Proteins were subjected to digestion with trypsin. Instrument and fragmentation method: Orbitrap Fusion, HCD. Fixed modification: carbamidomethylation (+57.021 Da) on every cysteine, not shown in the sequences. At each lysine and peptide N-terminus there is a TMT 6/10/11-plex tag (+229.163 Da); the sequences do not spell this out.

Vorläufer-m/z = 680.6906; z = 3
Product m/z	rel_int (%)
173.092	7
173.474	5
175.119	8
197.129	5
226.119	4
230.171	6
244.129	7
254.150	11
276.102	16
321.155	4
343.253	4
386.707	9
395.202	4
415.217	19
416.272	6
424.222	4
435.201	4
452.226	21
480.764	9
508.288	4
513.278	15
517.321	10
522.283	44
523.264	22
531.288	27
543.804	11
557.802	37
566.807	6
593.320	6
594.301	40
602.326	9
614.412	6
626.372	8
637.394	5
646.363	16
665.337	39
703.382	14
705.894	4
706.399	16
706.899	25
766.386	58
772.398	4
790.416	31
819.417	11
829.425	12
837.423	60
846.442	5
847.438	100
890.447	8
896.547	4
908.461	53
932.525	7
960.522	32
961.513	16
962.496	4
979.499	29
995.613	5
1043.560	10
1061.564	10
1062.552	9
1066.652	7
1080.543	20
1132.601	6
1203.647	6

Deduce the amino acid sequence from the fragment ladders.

Precursor (3+) at m/z 680.6906: neutral mass 2039.050 Da.

y ions, from the C-terminus, starting at water plus a proton (19.018):
y1 175.119: +156.101 = R
y3 395.202: +220.083 = a gap consistent with G + Y
y4 452.226: +57.024 = G
y5 523.264: +71.038 = A
y6 594.301: +71.037 = A
y7 665.337: +71.036 = A
y8 766.386: +101.049 = T
y9 837.423: +71.037 = A
y10 908.461: +71.038 = A
y11 979.499: +71.038 = A
y12 1080.543: +101.044 = T
How far from the last y ion to MH+? 959.51 = a gap (residues unknown)

b series, N-terminal end first, starting from the mass of a proton (1.007):
b2 416.272: +415.265 = a gap consistent with S + V, after taking off the terminal +229.16
b3 517.321: +101.049 = T
b4 646.363: +129.042 = E
b5 703.382: +57.019 = G
b6 790.416: +87.034 = S
b7 847.438: +57.022 = G
b8 960.522: +113.084 = L/I
b9 1061.564: +101.042 = T
b10 1132.601: +71.037 = A
b11 1203.647: +71.046 = A

From these steps alone: [415.265 Da]TEGSGLTAAATAAAG[220.083 Da]R. L is written for L/I.

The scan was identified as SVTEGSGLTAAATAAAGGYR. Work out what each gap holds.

415.265 = (tmt)-SV (calculated 415.263)
220.083 = GY (calculated 220.085)
Its calculated mass is 2039.049 Da, and the precursor gives 2039.050.

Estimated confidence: 99%
Ion assignments:
- 173.09: int. TA
- 175.12: y1
- 226.12: int. TAA-H2O
- 230.17: whole tag
- 244.13: int. TAA
- 321.16: y2-NH3
- 395.20: y3
- 416.27: b2
- 435.20: y4-NH3
- 452.23: y4
- 517.32: b3
- 523.26: y5
- 594.30: y6
- 646.36: b4
- 665.34: y7
- 703.38: b5
- 766.39: y8
- 772.40: b6-H2O
- 790.42: b6
- 819.42: y9-H2O
- 829.43: b7-H2O
- 837.42: y9
- 847.44: b7
- 890.45: y10-H2O
- 908.46: y10
- 932.53: a8
- 960.52: b8
- 979.50: y11
- 1043.56: b9-H2O
- 1061.56: b9
- 1080.54: y12
- 1132.60: b10
- 1203.65: b11